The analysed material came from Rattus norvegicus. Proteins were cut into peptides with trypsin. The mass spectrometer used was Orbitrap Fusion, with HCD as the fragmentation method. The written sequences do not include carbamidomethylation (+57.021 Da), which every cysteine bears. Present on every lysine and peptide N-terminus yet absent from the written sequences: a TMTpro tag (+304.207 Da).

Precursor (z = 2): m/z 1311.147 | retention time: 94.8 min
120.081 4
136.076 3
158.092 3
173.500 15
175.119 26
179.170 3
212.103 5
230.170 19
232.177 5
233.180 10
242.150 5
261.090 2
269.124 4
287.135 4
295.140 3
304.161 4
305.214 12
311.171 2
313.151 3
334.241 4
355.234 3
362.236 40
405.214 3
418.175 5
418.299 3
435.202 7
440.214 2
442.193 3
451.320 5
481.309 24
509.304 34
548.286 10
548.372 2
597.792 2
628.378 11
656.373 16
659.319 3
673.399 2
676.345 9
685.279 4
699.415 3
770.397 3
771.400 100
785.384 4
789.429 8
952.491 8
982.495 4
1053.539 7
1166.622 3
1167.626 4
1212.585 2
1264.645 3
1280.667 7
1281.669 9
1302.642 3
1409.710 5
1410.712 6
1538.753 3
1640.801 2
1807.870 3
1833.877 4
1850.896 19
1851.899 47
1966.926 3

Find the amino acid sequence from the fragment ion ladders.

Converting the precursor at m/z 1311.147 (2+) to neutral mass gives 2620.279 Da.

y-ion series, C-terminus onward, starting at 19.018 (water plus a proton):
y1 175.119: +156.101 = R
y2 304.161: +129.042 = E
y3 435.202: +131.041 = M
y4 548.286: +113.084 = L/I
y5 676.345: +128.059 = Q
y6 789.429: +113.084 = L/I
y7 952.491: +163.062 = Y
y8 1053.539: +101.048 = T
y9 1166.622: +113.083 = L/I
y10 1280.667: +114.045 = N
y11 1409.710: +129.043 = E
y12 1538.753: +129.043 = E
y 1850.896: +312.143 = an unassigned stretch
Beyond the last y ion, up to the whole peptide (MH+): 770.39 = an unassigned stretch

b series, read from the N-terminus, starting from a proton (1.007):
b1 362.236: +361.229 = G with the terminal +304.21
b2 509.304: +147.068 = F
b3 656.373: +147.069 = F
b4 771.400: +115.027 = D
b6 982.495: +211.095 = a gap that may be N + P (this step gives no order)
b8 1212.585: +230.090 = a gap that may be E + T, or M + V (this step gives no order)

The complement of y 1538.753 lies 101.05 from b 982.495: T

Reading, N- to C-terminus: GFFD<gap 211.095>TEENLTYLQLMER (unresolved stretches are given as masses). Each L may be isoleucine.

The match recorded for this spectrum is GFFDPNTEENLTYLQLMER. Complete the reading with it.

- PN: calculated 211.096, observed 211.095
Whole peptide: calculated 2620.280 Da, measured 2620.279.

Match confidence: 99%
Assigned peaks: 175.119: y1+, 304.161: y2+, 435.202: y3+, 548.286: y4+, 676.345: y5+, 789.429: y6+, 952.491: y7+, 1053.539: y8+, 1166.622: y9+, 1280.667: y10+, 1409.710: y11+, 1538.753: y12+, 1850.896: y15+, 362.236: b1+, 509.304: b2+, 656.373: b3+, 771.400: b4+, 982.495: b6+, 1212.585: b8+, 158.092: y1-NH3+, 287.135: y2-NH3+, 418.175: y3-NH3+, 659.319: y5-NH3+, 1833.877: y15-NH3+, 334.241: a1+, 481.309: a2+, 628.378: a3+, 1302.642: prec-NH3++, 212.103: internal PN, 242.150: internal LQ, 261.090: internal ME, 295.140: internal PNT-H2O, 313.151: internal PNT, 355.234: internal LQL, 405.214: internal YLQ, 442.193: internal PNTE, 685.279: internal PNTEEN, 120.081: Imm-F, 136.076: Imm-Y, 305.214: tag ion, 1167.626: y9+ isotope, 1281.669: y10+ isotope, 1410.712: y11+ isotope